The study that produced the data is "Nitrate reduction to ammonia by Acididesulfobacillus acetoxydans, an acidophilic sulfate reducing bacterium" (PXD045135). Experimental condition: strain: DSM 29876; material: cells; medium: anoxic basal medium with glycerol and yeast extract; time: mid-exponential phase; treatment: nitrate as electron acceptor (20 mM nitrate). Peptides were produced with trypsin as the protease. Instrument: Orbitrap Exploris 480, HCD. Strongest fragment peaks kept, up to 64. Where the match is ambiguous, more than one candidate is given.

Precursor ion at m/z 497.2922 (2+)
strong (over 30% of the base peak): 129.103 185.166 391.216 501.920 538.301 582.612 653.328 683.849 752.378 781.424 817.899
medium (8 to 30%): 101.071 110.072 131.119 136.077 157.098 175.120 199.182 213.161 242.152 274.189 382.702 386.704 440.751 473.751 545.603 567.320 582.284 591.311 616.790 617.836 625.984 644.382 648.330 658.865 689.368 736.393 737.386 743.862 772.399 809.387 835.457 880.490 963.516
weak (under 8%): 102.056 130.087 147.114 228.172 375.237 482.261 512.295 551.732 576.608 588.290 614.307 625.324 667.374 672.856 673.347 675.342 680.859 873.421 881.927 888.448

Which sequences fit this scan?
{"LVKDYLSR": "99%"}

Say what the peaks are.
m/z 136.08: Y immonium
m/z 175.12: y1
m/z 185.17: a2
m/z 213.16: b2
m/z 375.24: y3
m/z 382.70: y6-NH3++
m/z 391.22: y6++
m/z 440.75: y7++
m/z 538.30: y4
m/z 653.33: y5
m/z 781.42: y6
m/z 880.49: y7
Probable co-eluting peptide: GVVTGIQVSHSHIR (3+), giving b2 157.10, y4 512.30, y6 736.39, y7 835.46, y8 963.52